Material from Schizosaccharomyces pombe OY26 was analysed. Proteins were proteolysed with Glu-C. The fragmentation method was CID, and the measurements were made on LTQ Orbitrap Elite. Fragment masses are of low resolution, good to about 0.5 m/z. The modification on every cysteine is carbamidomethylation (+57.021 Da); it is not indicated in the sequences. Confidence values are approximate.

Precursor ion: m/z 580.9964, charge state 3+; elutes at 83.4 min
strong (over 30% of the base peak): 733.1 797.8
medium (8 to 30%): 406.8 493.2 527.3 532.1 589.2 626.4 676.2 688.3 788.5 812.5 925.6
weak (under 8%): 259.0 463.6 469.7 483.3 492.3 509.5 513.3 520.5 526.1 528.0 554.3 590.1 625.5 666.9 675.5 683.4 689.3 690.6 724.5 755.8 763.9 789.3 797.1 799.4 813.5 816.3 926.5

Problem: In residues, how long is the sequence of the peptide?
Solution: It has 16 residues.

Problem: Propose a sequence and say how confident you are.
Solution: TLKAVLGEIKVPTNEE
Confidence: 99%

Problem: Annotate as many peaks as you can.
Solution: y2-H2O at 259.0; b8(2+) at 406.8; y4 at 492.3; b5 at 513.3; b10(2+) at 527.3; b15(3+) at 532.1; y5 at 589.2; y5 13C at 590.1; b12(2+) at 625.5; b6 at 626.4; b13-H2O(2+) at 666.9; b13(2+) at 676.2; b7 at 683.4; y6 at 688.3; y6 13C at 689.3; b14(2+) at 733.1; y14(2+) at 763.9; b15-H2O(2+) at 788.5; b15(2+) at 797.8; y7-NH3 at 799.4; b8 at 812.5; b8 13C at 813.5; y7 at 816.3; b9 at 925.6; b9 13C at 926.5

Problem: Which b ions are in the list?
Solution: b5, b6, b7, b8, b9, b10, b12, b13, b14 and b15.

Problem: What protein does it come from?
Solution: Elongation factor 3 (tef3, O94489), residues 348 to 363.

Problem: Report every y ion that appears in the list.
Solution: y4, y5, y6, y7 and y14.

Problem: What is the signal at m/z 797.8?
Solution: Assignment for m/z 797.8: b15(2+), i.e. the first 15 residues (TLKAVLGEIKVPTNE), charge 2+.